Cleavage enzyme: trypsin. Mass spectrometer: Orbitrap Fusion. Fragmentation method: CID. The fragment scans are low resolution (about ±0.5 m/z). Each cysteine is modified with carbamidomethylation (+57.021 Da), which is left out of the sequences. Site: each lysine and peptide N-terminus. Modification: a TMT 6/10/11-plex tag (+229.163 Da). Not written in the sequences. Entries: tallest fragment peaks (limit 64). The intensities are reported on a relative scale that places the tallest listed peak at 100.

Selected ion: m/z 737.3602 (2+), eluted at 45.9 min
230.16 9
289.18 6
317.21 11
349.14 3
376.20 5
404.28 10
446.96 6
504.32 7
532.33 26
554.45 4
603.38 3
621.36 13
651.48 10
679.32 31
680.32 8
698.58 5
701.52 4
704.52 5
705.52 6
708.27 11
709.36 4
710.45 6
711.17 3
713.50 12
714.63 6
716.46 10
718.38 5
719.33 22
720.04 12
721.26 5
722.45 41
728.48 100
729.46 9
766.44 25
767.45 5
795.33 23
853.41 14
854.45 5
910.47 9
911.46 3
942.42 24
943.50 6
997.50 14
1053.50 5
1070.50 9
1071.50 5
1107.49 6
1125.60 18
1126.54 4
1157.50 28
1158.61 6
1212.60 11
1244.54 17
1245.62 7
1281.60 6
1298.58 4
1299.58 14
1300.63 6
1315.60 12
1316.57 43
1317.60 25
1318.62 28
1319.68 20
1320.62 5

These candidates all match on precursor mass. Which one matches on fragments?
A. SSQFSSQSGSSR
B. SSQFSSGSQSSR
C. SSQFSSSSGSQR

B, SSQFSSGSQSSR. Number of matched b and y ions: 16 for A, 18 for B and 14 for C.

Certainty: 99%
Marked peaks: 728.48 [precursor-H2O^2] | 679.32 [b4] | 1157.50 [y11] | 532.33 [b3] | 766.44 [b5] | 942.42 [y9] | 795.33 [y8] | 1125.60 [b9] | 997.50 [b8] | 853.41 [b6] | 1299.58 [b11] | 621.36 [y6] | 317.21 [b1] | 708.27 [y7] | 1212.60 [b10] | 404.28 [b2] | 910.47 [b7] | 1070.50 [y10] | 680.32 [b4 iso1] | 504.32 [a3] | 289.18 [a1] | 1158.61 [y11 iso1] | 1281.60 [b11-H2O] | 943.50 [y9 iso1] | 1300.63 [b11 iso1] | 1107.49 [b9-H2O] | 1071.50 [y10 iso1] | 1053.50 [y10-NH3] | 376.20 [a2] | 767.45 [b5 iso1] | 854.45 [b6 iso1] | 709.36 [y7 iso1] | 1126.54 [b9 iso1] | 603.38 [y6-H2O] | 349.14 [y3] | 911.46 [b7 iso1]